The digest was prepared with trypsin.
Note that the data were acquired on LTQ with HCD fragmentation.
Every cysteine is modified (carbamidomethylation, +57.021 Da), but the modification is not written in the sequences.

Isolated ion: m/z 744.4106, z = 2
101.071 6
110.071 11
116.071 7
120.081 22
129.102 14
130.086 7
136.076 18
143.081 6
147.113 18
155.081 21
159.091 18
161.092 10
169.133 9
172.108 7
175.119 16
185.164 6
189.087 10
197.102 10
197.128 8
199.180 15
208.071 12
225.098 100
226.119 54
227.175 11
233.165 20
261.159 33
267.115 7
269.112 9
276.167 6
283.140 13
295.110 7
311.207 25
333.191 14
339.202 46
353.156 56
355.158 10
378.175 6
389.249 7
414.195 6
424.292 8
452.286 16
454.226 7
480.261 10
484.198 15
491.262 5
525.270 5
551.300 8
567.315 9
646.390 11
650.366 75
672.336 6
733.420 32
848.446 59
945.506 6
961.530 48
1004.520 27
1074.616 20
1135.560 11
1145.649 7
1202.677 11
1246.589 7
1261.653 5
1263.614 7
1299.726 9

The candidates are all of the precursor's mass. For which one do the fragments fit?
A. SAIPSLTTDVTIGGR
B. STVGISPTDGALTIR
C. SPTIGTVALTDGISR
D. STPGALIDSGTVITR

D, that is, STPGALIDSGTVITR. Matched b and y fragment ions: 1 for A, 5 for B, 2 for C and 14 for D.

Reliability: very high
Annotated peaks: a2 161.09, y1 175.12, b2 189.09, PGA internal 226.12, y2 276.17, PGAL internal 339.20, y3 389.25, b5 414.20, PGALI internal 452.29, PGALID internal 567.32, y6 646.39, y13^2 650.37, y7 733.42, y8 848.45, y9 961.53, y10 1074.62, y11 1145.65, y12 1202.68, y13 1299.73